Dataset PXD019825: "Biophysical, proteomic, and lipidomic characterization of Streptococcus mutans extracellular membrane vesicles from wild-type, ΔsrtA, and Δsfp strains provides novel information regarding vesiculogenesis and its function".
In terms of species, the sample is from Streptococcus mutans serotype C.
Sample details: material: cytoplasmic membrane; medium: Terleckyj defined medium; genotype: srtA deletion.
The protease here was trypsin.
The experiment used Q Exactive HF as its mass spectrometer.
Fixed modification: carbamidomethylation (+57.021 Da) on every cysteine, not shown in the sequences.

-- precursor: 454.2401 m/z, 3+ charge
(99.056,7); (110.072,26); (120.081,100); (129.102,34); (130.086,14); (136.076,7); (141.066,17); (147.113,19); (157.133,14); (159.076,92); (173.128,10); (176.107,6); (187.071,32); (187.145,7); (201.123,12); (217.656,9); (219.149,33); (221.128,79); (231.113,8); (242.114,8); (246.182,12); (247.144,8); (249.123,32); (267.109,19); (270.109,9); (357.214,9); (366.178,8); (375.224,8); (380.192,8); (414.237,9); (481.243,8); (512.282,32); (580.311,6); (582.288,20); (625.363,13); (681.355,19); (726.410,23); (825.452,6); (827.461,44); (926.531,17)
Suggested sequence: DATFVTTIHEVK (0.99)
PTMs: none
Mass error: -3.6 ppm
Matched intensity: 85%
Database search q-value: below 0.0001
Precursor neutral mass: 1359.698 Da
Stretches of unproven order: D1-A2, T3-F4
Ion assignments:
m/z 147.11: y1
m/z 246.18: y2
m/z 375.22: y3
m/z 512.28: y4
m/z 625.36: y5
m/z 726.41: y6
m/z 827.46: y7
m/z 414.24: y7++
m/z 926.53: y8
m/z 187.07: b2
m/z 129.10: y1-H2O
m/z 130.09: y1-NH3
m/z 357.21: y3-H2O
m/z 270.11: b3-H2O
m/z 159.08: a2
m/z 173.13: internal-VT-CO
m/z 201.12: internal-VT
m/z 219.15: internal-FV-CO
m/z 221.13: internal-TF-CO
m/z 231.11: internal-TF-H2O
m/z 247.14: internal-FV
m/z 249.12: internal-TF
m/z 267.11: internal-HE
m/z 366.18: internal-HEV
m/z 380.19: internal-IHE
m/z 481.24: internal-TIHE
m/z 110.07: imm H
m/z 120.08: imm F